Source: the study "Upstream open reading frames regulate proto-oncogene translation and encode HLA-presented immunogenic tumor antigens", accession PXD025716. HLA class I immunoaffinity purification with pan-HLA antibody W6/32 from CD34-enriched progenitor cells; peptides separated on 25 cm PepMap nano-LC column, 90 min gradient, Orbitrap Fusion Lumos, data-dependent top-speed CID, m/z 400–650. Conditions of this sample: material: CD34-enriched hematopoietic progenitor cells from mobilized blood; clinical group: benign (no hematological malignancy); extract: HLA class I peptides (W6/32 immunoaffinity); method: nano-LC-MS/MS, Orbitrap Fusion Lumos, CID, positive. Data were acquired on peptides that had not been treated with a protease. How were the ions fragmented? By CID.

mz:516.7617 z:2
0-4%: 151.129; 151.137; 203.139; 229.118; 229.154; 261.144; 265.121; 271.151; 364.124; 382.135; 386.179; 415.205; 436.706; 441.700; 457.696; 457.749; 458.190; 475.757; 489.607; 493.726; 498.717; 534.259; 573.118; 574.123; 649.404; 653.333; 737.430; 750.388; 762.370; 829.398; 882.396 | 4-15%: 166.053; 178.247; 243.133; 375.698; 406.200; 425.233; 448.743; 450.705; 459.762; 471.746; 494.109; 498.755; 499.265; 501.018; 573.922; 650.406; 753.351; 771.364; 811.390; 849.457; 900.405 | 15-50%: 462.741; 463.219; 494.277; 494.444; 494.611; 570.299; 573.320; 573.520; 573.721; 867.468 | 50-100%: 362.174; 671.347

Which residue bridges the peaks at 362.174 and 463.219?
The gap comes to 101.045. The residue that fits is threonine (T), residue mass 101.048.

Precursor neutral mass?
A neutral mass of 1031.509 Da follows from (m/z − 1.00728) × 2.

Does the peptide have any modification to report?
Yes. To report: oxidation on M9.

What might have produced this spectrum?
{"NRDLATPVM[+15.9949]": 0.99}

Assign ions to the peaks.
671.35 (b6); 362.17 (y3); 570.30 (b5); 867.47 (b8); 463.22 (y4); 849.46 (b8-H2O); 166.05 (y1); 499.27 (b4); 375.70 (b7-H2O++); 425.23 (b8-H2O++); 750.39 (b7-H2O); 265.12 (y2); 653.33 (b6-H2O); 534.26 (y5); 386.18 (b3); 271.15 (b2); 229.12 (internal DL); 762.37 (y7)

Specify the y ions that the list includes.
y1, y2, y3, y4, y5 and y7.

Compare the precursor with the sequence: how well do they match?
The error is +1.8 ppm relative to the theoretical m/z of 516.7608.

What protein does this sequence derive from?
Gamma-taxilin (TXLNG, Q9NUQ3), residues 469 to 477.